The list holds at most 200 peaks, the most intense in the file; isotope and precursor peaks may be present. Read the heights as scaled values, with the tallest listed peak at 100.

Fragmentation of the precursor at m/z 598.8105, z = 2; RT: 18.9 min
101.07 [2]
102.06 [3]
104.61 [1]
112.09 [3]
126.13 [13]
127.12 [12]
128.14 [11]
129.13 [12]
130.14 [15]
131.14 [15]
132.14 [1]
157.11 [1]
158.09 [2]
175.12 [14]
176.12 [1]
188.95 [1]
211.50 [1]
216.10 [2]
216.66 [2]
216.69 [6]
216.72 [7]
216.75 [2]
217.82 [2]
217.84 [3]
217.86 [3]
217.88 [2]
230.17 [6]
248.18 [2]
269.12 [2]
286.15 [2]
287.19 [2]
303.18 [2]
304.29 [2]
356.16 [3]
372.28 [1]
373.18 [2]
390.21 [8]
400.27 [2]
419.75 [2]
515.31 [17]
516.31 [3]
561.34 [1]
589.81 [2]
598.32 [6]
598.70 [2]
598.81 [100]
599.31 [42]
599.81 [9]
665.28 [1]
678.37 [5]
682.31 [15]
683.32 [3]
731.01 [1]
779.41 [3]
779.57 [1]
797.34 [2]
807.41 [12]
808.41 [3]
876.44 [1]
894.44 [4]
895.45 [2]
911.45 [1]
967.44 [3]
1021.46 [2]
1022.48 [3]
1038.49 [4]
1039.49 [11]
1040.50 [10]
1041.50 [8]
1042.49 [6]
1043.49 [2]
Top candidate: (+229.16)-GLDYESQR
Probability correct: 99%
Modified residues: a TMT 6/10/11-plex tag on the N-terminus
Monoisotopic mass: 1195.6036 Da
Precursor mass error: +2.4 ppm
Intensity explained: 77%
Cleavages seen: 7 of 7
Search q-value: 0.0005
Source protein: Golgin B1 (Golgb1, G3V6A8)
Position in protein: 773-780
Measured neutral mass: 1195.606 Da
Residues the ladder does not order: none
Assigned peaks: 175.12 y1, 303.18 y2, 390.21 y3, 682.31 y5, 797.34 y6, 287.19 b1, 400.27 b2, 515.31 b3, 678.37 b4, 807.41 b5, 894.44 b6, 157.11 y1-H2O, 158.09 y1-NH3, 286.15 y2-NH3, 373.18 y3-NH3, 876.44 b6-H2O, 372.28 a2, 779.41 a5, 589.81 prec-H2O^2, 598.81 prec^2, 216.10 internal-SQ, 101.07 imm Q, 102.06 imm E, 112.09 imm R-NH3, 230.17 tag ion, 126.13 reporter ion, 127.12 reporter ion, 128.14 reporter ion, 129.13 reporter ion, 130.14 reporter ion, 131.14 reporter ion, 132.14 reporter ion isotope, 176.12 y1 isotope, 516.31 b3 isotope, 599.31 prec^2 isotope, 599.81 prec^2 2nd isotope, 683.32 y5 isotope, 808.41 b5 isotope, 895.45 b6 isotope

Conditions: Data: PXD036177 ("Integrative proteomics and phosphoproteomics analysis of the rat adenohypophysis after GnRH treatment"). The sample was taken from Rattus norvegicus. Sample conditions: material: adenohypophysis; multiplexed conditions: negative control and GnRH (gonadorelin) treated. Protease: trypsin. Fragment spectra were generated by HCD and measured on Q Exactive HF.